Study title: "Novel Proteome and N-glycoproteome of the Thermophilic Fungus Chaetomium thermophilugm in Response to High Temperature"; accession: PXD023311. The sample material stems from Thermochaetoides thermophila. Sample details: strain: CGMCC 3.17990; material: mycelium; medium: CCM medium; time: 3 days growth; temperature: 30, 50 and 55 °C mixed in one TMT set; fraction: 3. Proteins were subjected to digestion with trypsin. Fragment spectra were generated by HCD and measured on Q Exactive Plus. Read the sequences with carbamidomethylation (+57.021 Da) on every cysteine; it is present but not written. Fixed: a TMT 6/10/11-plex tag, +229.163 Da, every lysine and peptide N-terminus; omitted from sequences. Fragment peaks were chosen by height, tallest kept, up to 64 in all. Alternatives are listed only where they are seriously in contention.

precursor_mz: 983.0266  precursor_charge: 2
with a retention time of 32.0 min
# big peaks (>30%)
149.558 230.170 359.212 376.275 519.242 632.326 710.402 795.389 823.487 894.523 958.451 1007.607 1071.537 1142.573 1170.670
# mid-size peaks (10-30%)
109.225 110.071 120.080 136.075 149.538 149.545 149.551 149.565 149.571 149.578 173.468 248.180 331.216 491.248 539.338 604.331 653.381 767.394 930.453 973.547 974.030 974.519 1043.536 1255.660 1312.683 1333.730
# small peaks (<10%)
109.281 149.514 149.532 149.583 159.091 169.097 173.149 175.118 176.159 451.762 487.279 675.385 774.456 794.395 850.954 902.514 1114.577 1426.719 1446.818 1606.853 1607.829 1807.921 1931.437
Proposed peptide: ECLYYLALGNYK
Conf.: 0.99
Alternatives: none in contention
PTMs: only the fixed ones | Error: -4.9 ppm | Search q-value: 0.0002 | Protein's organism: Chaetomium thermophilum | Neutral mass: 1964.039 Da | Order not shown by the fragments: none
Peak identities:
m/z 376.275: y(1)
m/z 539.338: y(2)
m/z 653.381: y(3)
m/z 710.402: y(4)
m/z 823.487: y(5)
m/z 894.523: y(6)
m/z 1007.607: y(7)
m/z 1170.670: y(8)
m/z 1333.730: y(9)
m/z 1446.818: y(10)
m/z 1606.853: y(11)
m/z 359.212: b(1)
m/z 519.242: b(2)
m/z 632.326: b(3)
m/z 795.389: b(4)
m/z 958.451: b(5)
m/z 1071.537: b(6)
m/z 1142.573: b(7)
m/z 1255.660: b(8)
m/z 1312.683: b(9)
m/z 1426.719: b(10)
m/z 331.216: a(1)
m/z 491.248: a(2)
m/z 604.331: a(3)
m/z 767.394: a(4)
m/z 930.453: a(5)
m/z 1043.536: a(6)
m/z 1114.577: a(7)
m/z 974.030: p-H2O++
m/z 974.519: p-NH3++
m/z 136.075: imm Y
m/z 230.170: tag ion
Probable second peptide in the scan: GSITSVQAVYVPADDLTDPAPATTFAHLDATTVLSR [z=4] - y(1) 175.118, b(5) 675.385, b(6) 774.456, b(7) 902.514, b(8) 973.547